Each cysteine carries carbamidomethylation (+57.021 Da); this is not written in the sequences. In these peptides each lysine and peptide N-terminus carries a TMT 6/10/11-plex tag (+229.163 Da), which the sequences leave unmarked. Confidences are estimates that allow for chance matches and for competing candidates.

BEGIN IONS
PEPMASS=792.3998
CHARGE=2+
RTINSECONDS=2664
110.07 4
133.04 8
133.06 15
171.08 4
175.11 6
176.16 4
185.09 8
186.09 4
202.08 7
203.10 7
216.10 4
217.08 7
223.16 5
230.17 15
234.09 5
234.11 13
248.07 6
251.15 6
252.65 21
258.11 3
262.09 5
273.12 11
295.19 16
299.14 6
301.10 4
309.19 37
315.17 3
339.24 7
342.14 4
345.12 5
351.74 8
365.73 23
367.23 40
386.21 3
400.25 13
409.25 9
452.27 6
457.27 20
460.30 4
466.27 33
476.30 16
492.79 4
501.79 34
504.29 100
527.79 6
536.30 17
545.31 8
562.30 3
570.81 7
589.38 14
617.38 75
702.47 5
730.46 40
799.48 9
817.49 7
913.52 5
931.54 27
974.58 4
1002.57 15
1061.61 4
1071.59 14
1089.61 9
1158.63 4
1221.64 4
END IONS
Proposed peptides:
- HHILSNASCTTN	0.70
- HHIISNASCTTN	0.30
These differ only by I and L, which have the same mass.
Explained peaks for the first candidate:
- immonium H, 110.07
- immonium C(cam), 133.04
- y1, 133.06
- int. TT-CO, 175.11
- int. TT-H2O, 185.09
- int. NA, 186.09
- int. SN, 202.08
- int. TT, 203.10
- y2-H2O, 216.10
- y2-NH3, 217.08
- int. HI-CO, 223.16
- intact tag, 230.17
- int. CT-CO, 234.09
- y2, 234.11
- int. SC, 248.07
- int. HI, 251.15
- int. CT, 262.09
- int. SNA, 273.12
- int. LSN, 315.17
- a1, 339.24
- b1, 367.23
- int. LSNA, 386.21
- b6-H2O(2+), 457.27
- b6(2+), 466.27
- a2, 476.30
- b7-H2O(2+), 492.79
- b7(2+), 501.79
- b2, 504.29
- b8-H2O(2+), 536.30
- b8(2+), 545.31
- a3, 589.38
- b3, 617.38
- a4, 702.47
- b4, 730.46
- b5-H2O, 799.48
- b5, 817.49
- b6-H2O, 913.52
- b6, 931.54
- a7, 974.58
- b7, 1002.57
- a8, 1061.61
- b8-H2O, 1071.59
- b8, 1089.61

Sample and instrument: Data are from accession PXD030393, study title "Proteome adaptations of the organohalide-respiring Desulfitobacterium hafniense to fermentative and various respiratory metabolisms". Organism(s): Desulfitobacterium hafniense DCB-2. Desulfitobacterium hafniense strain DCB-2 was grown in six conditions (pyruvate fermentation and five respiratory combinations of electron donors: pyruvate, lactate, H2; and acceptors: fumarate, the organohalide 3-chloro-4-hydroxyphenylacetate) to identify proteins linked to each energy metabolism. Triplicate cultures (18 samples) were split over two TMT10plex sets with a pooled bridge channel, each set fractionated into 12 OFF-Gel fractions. Sample conditions: strain: DCB-2; material: cells; extract: OFF-Gel peptide fraction; fraction: 09. Enzymatic digestion was performed using trypsin. Instrument and fragmentation method: Orbitrap Fusion Lumos, HCD.